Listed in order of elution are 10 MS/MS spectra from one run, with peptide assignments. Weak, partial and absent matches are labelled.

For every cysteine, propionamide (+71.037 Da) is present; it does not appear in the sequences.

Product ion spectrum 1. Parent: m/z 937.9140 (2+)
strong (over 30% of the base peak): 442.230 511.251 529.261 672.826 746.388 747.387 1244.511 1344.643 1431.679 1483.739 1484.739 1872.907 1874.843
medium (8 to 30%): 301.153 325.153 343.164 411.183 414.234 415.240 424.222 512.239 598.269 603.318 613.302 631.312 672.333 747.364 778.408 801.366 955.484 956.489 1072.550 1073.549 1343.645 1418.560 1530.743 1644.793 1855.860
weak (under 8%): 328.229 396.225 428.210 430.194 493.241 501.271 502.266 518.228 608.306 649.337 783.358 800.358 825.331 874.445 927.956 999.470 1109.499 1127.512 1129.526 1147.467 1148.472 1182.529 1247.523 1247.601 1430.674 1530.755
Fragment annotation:
1147.467: y9
1244.511: y10 +P
1418.560: y11 +C
328.229: b3 +LLT
631.312: b5 +EC
613.302: b5-H2O
603.318: a5
1148.472: y9 13C
Sequence: LLTECPPM(ox)M(ox)DTEYTK - 90%
Mods: oxidation on M8 and oxidation on M9 | Elemental formula: C79H127N17O29S3 | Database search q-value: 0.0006

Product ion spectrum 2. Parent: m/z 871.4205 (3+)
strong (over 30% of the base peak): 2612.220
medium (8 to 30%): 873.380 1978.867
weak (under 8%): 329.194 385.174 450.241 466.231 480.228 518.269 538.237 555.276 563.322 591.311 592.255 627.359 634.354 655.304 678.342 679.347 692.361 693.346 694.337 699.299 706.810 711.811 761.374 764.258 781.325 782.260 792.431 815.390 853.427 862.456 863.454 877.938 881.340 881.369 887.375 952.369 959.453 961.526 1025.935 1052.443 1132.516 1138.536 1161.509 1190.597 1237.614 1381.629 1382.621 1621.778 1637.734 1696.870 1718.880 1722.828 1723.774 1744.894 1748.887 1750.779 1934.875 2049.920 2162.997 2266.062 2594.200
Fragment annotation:
591.311: y5
678.342: y6 +S
815.390: y7 +H
959.453: y9 +SG
480.228: y9²⁺
1161.509: y11 +SD
711.811: y13²⁺ +NF
1978.867: y19
2049.920: y20 +A
2162.997: y21 +L
450.241: b4
563.322: b5 +L
634.354: b6 +A
1190.597: b12
1934.875: b19
1132.516: b22²⁺ +SEI
761.374: b15-NH3²⁺
1722.828: b17-H2O
1723.774: b17-NH3
2612.220: precursor
Sequence: KGYTLAPSGTVDNFSDSGHSEISSR - 90%
Mods: none | Elemental formula: C110H170N32O42 | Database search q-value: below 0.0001

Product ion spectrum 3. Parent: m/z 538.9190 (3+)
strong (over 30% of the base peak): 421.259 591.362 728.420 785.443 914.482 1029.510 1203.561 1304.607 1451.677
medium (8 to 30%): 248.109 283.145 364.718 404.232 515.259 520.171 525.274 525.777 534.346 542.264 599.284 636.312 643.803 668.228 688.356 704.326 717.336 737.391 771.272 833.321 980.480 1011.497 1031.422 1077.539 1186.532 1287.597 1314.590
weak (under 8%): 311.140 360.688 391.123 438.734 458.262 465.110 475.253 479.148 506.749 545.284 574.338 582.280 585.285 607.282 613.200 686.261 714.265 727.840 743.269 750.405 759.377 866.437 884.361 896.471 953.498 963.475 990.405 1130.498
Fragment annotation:
421.259: y3 +FVR
534.346: y4 +I
591.362: y5 +G
728.420: y6 +H
364.718: y6²⁺
785.443: y7 +G
914.482: y8 +E
1029.510: y9 +D
515.259: y9²⁺
1203.561: y10 +C
1304.607: y11 +T
1451.677: y12 +F
311.140: b2 +YF
404.232: y3-NH3
574.338: y5-NH3
896.471: y8-H2O
1011.497: y9-H2O
506.749: y9-NH3²⁺
1186.532: y10-NH3
643.803: y11-H2O²⁺
717.336: y12-H2O²⁺
283.145: a2
520.171: TCDE internal
Sequence: YFTCDEGHGIFVR - 99%
Mods: only the fixed ones | Elemental formula: C73H103N19O21S | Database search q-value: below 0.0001

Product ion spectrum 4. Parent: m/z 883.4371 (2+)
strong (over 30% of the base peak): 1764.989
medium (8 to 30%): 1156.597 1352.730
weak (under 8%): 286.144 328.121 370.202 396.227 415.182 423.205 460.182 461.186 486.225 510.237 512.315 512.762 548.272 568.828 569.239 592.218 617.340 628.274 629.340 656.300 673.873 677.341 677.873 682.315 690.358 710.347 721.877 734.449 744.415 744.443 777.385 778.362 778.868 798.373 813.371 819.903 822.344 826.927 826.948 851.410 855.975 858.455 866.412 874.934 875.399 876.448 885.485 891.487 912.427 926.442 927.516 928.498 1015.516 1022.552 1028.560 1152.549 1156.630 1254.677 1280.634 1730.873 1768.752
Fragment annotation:
328.121: y3 +GDH
813.371: y8
926.442: y9 +L
1152.549: y11 +PE
1280.634: y12 +K
286.144: b3 +DVA
415.182: b4 +E
486.225: b5 +A
874.934: precursor-NH3²⁺
Sequence: DVAEAKPELSLLGDGDH - 90%
Mods: none | Elemental formula: C75H120N20O29 | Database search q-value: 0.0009

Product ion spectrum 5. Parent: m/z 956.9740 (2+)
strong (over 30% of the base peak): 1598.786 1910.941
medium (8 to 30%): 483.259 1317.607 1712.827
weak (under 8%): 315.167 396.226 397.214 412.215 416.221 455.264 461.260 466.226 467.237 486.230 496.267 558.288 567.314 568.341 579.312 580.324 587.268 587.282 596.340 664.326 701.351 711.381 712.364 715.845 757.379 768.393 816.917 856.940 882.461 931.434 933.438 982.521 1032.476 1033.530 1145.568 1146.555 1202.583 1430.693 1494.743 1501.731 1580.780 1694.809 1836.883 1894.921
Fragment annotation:
486.230: y4
587.282: y5 +T
757.379: y7 +GL
931.434: y8 +C
1032.476: y9 +T
1145.568: y10 +L
1202.583: y11 +G
1317.607: y12 +D
1430.693: y13 +L
715.845: y13²⁺
1501.731: y14 +A
1598.786: y15 +P
1712.827: y16 +N
315.167: b3 +SLN
412.215: b4 +P
483.259: b5 +A
596.340: b6 +L
768.393: b8 +DG
982.521: b10 +LT
1580.780: y15-H2O
1694.809: y16-H2O
466.226: b5-NH3
579.312: b6-NH3
455.264: a5
568.341: a6
396.226: LNPA internal
567.314: PALDGL internal
Sequence: SLNPALDGLTCGLTSHDK - 99%
Mods: only the fixed ones | Elemental formula: C80H133N23O29S | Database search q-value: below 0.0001

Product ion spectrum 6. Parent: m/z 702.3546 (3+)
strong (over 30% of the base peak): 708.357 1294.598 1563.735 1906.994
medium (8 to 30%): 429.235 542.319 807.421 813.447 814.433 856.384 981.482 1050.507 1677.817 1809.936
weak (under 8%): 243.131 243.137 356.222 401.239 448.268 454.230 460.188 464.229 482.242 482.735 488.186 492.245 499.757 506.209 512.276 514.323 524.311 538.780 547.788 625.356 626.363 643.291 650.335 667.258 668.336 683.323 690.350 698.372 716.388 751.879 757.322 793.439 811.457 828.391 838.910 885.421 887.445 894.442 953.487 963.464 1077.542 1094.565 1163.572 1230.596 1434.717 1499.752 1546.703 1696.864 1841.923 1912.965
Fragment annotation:
464.229: y4
708.357: y6 +PF
807.421: y7 +V
1050.507: y9 +EN
1294.598: y11 +PM(ox)
683.323: y12²⁺ +A
1563.735: y14 +PT
838.910: y15²⁺ +I
429.235: b4
542.319: b5 +I
811.457: b8 +PTA
690.350: y6-H2O
1230.596: y11-CH4SO
1546.703: y14-NH3
524.311: b5-H2O
793.439: b8-H2O
401.239: a4
514.323: a5
Sequence: SVIEIPTAPM(ox)ENVPFTESK - 90%
Mods: oxidation on M10 | Elemental formula: C93H149N21O32S | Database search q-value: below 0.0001

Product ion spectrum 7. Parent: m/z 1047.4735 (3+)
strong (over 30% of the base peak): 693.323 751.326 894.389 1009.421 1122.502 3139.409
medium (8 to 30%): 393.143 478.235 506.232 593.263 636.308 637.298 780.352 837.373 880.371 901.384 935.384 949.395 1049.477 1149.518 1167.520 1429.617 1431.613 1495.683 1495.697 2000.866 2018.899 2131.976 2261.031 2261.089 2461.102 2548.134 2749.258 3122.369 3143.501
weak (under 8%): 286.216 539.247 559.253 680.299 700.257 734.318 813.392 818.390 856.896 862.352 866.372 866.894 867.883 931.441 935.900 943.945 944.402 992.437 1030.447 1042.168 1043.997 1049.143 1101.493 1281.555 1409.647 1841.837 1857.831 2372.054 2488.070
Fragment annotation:
506.232: y4
593.263: y5 +S
680.299: y6 +S
944.402: y8 +YT
2461.102: b21
2548.134: b22 +S
693.323: b6-NH3
Sequence: EERPPTLSASFRTMAEFMDYTSSQCGK - 60%

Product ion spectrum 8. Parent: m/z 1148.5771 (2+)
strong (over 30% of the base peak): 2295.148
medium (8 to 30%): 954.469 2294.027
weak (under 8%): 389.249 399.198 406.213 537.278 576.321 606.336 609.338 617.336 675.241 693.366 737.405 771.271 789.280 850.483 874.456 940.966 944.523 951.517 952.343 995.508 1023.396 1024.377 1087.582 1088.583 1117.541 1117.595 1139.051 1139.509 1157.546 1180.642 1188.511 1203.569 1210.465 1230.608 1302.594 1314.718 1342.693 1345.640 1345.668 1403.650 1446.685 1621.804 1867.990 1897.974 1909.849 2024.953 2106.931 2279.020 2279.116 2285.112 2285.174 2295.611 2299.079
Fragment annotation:
389.249: y3 +TLR
954.469: y8
1117.541: y9 +Y
1230.608: y10 +L
1345.640: y11 +D
1446.685: y12 +T
1897.974: y16
399.198: b4
609.338: b6 +PI
737.405: b7 +Q
850.483: b8 +L
951.517: b9 +T
1342.693: b12 +DLY
940.966: y16-NH3²⁺
Sequence: AQAQPIQLTDLYPGM(ox)TYTLR - 90%
Mods: oxidation on M15 | Elemental formula: C102H162N26O32S | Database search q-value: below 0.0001

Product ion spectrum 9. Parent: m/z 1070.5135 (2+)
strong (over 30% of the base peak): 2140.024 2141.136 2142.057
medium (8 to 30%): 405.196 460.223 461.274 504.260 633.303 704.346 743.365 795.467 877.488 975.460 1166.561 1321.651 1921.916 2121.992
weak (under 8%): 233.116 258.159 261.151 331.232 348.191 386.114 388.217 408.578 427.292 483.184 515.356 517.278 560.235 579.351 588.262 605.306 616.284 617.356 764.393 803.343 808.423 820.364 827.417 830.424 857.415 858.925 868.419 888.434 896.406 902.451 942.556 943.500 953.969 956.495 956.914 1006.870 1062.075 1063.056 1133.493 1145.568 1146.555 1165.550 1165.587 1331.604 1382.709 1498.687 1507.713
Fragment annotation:
261.151: y2 +NK
348.191: y3 +S
461.274: y4 +L
617.356: y6 +GV
764.393: y7 +M(ox)
877.488: y8 +I
1165.587: y10 +NC
1321.651: y12 +GV
1507.713: y14 +AD
868.419: y16²⁺ +VE
1921.916: y17 +W
405.196: b3 +FAW
504.260: b4 +V
633.303: b5 +E
704.346: b6 +A
975.460: b9 +DGV
605.306: a5
2140.024: precursor
Sequence: FAWVEADGVNCIM(ox)GVLSNK - 99%
Mods: oxidation on M13 | Elemental formula: C94H146N24O29S2 | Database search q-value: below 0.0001

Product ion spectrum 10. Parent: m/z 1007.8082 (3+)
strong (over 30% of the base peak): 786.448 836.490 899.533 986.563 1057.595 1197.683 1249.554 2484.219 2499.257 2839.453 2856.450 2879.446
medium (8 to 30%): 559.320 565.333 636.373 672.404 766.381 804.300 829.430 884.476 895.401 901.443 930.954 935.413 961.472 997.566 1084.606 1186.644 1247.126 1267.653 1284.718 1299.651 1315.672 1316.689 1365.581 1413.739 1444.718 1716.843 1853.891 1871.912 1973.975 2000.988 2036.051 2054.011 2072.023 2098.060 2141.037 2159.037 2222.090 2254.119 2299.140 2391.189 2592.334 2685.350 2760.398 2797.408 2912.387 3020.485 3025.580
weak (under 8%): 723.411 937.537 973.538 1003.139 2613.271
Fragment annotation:
895.401: y8
1249.554: y11 +PQE
973.538: b10
1267.653: b12 +YM
Sequence: LLVGAADGYLYMYNLDPQEGGECALM(ox)K - 60%

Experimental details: Species: Homo sapiens. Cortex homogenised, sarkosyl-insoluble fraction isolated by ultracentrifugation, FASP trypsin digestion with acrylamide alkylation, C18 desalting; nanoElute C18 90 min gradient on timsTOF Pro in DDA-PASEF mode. Sample conditions: material: cerebral cortex; clinical group: chronic traumatic encephalopathy; extract: sarkosyl-insoluble fraction. Proteins were subjected to digestion with trypsin. Run on timsTOF Pro.